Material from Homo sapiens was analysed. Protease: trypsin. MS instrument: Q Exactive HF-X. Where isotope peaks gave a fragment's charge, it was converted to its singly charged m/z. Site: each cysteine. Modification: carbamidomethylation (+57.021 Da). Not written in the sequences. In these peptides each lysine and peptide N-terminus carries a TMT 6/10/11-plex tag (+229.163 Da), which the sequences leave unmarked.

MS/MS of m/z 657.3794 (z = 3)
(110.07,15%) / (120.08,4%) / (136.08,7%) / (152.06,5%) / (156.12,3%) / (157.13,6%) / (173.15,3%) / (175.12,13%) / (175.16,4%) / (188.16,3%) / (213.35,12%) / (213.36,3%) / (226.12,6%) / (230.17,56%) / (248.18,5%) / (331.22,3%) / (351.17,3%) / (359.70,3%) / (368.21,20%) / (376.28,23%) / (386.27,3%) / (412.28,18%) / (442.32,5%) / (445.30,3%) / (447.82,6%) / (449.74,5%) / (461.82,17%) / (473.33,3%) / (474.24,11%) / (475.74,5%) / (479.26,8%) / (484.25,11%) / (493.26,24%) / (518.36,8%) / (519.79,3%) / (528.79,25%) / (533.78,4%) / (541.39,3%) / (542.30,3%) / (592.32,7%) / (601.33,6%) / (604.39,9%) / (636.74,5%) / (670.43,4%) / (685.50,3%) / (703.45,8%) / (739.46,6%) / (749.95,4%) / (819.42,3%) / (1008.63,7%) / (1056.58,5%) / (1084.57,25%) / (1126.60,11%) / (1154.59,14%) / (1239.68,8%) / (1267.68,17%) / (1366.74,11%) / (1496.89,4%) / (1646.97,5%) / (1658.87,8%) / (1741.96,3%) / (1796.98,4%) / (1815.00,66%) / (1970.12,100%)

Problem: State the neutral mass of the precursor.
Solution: Take the m/z, subtract 1.00728, multiply what remains by 3, and you get 1969.116 Da.

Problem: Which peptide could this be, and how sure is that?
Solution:
#1 EDCKYIVVEK, almost certain

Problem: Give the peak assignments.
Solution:
y1: 376.28
y3: 604.39
y4: 703.45
y8: 1496.89
b2: 474.24
b5: 1154.59
b6: 1267.68
b7: 1366.74
a1: 331.22
a5: 1126.60
a6: 1239.68
precursor: 1970.12
Y immonium: 136.08
whole tag: 230.17

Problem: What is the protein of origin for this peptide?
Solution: Beta-microseminoprotein (MSMB, P08118), residues 91 to 100.

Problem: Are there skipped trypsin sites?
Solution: Cleavage did not occur after K4; the total is 1.